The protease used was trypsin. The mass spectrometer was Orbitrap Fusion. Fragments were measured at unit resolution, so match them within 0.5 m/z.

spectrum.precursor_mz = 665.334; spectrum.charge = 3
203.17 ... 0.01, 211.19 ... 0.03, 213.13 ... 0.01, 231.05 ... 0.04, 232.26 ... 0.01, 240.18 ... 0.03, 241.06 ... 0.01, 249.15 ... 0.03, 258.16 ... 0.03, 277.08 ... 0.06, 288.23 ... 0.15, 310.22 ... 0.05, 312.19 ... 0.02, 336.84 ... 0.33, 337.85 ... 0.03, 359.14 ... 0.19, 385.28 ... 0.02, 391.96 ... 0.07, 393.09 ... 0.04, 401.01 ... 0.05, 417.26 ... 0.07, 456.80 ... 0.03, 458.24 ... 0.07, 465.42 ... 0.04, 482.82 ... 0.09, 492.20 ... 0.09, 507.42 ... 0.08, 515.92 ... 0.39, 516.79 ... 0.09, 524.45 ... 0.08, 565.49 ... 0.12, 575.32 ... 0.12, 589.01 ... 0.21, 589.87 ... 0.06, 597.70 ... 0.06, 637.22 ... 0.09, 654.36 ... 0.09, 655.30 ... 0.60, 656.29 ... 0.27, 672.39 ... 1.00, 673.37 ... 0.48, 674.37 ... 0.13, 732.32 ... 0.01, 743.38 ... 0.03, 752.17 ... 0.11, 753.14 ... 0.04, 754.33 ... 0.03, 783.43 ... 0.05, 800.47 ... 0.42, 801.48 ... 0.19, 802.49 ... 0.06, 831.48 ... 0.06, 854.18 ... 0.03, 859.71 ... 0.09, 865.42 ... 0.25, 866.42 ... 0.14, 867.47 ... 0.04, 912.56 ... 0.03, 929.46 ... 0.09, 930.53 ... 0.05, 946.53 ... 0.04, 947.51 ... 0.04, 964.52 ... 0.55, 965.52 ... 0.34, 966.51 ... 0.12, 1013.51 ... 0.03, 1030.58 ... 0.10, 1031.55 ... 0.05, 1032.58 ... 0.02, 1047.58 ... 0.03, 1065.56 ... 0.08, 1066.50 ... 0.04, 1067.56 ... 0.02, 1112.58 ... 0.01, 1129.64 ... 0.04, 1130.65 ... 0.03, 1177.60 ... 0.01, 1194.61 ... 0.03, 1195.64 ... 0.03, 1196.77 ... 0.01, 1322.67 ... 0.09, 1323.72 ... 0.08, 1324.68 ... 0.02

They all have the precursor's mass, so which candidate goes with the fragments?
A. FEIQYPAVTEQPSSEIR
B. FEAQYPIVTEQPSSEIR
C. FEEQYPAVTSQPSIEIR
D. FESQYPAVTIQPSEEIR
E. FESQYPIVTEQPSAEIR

E
Matching b and y ions: 5 for A, 4 for B, 13 for C, 7 for D and 23 for E.

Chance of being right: 0.99
Fragment assignments: 249.15 a2, 277.08 b2, 288.23 y2, 336.84 y6 2+, 417.26 y3, 465.42 y8 2+, 482.82 b8 2+, 492.20 b4, 515.92 y9 2+, 524.45 b9-H2O 2+, 565.49 y10 2+, 575.32 y5, 589.01 b10-H2O 2+, 637.22 b5-H2O, 654.36 y6-H2O, 655.30 b5, 656.29 b5 iso1, 672.39 y6, 673.37 y6 iso1, 752.17 y13 2+, 783.43 y7-NH3, 800.47 y7, 801.48 y7 iso1, 859.71 y15 2+, 865.42 b7, 866.42 b7 iso1, 929.46 y8, 930.53 y8 iso1, 946.53 b8-H2O, 964.52 b8, 965.52 b8 iso1, 1013.51 y9-NH3, 1030.58 y9, 1031.55 y9 iso1, 1047.58 b9-H2O, 1065.56 b9, 1066.50 b9 iso1, 1129.64 y10, 1130.65 y10 iso1, 1194.61 b10, 1195.64 b10 iso1, 1322.67 b11, 1323.72 b11 iso1